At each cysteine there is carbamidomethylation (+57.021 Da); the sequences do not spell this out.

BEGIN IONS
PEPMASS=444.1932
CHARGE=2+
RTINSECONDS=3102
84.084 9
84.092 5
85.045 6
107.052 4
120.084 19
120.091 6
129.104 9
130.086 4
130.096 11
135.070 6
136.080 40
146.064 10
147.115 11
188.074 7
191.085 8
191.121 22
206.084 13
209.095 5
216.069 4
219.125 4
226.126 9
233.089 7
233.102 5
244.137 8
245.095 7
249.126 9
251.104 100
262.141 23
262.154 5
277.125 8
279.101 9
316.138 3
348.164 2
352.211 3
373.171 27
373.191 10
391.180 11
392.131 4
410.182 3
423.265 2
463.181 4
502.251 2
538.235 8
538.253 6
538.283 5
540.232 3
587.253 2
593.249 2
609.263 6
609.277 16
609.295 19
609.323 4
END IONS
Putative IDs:
* DYAFEDK	0.98
PTMs: none
Formula: C40H54N8O15
Theoretical neutral mass: 886.3709 Da
Bond coverage: 5 of 6
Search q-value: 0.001
Protein: Glutamine--fructose-6-phosphate aminotransferase [isomerizing] (glmS, O26060)
Species: Helicobacter pylori
Peak identities: y1+ 147.12 | y2+ 262.14 | y3+ 391.18 | y4+ 538.25 | y5+ 609.30 | b2+ 279.10 | y1-H2O+ 129.10 | y1-NH3+ 130.09 | y3-H2O+ 373.17 | a2+ 251.10 | imm. F 120.08

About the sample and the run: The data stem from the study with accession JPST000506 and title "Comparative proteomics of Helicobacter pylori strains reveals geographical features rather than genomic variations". Conditions of this sample: organism: Helicobacter pylori. The digestion used trypsin.